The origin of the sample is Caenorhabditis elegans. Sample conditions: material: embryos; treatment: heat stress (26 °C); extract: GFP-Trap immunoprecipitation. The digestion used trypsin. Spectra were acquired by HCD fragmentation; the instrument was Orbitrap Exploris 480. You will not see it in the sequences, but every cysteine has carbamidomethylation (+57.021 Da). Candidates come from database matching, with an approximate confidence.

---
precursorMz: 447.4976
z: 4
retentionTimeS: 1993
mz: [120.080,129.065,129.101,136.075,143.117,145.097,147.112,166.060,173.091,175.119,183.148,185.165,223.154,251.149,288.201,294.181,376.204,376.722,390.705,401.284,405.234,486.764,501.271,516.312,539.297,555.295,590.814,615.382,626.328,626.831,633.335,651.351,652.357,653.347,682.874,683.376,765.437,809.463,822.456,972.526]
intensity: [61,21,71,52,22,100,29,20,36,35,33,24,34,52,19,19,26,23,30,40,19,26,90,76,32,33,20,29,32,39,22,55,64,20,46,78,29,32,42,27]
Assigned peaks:
m/z 175.12: y1
m/z 288.20: y2
m/z 401.28: y3
m/z 516.31: y4
m/z 615.38: y5
m/z 376.72: y6^2
m/z 809.46: y7
m/z 405.23: y7^2
m/z 972.53: y8
m/z 486.76: y8^2
m/z 555.30: y9^2
m/z 590.81: y10^2
m/z 626.33: y11^2
m/z 682.87: y12^2
m/z 501.27: y13^3
m/z 376.20: y13^4
m/z 173.09: b2
m/z 145.10: a2
m/z 223.15: LH-CO internal
m/z 251.15: LH internal
m/z 136.08: imm(Y)
m/z 626.83: y11^2+i
Peptide: TALHLAAHYGHVDIIR, probability 99%
Mods: none; Elemental formula: C81H127N25O21; Precursor error: -1.4 ppm; Share of listed intensity explained: 57%; Backbone bonds with an ion: 14 of 15; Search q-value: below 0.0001; Measured neutral mass: 1785.961 Da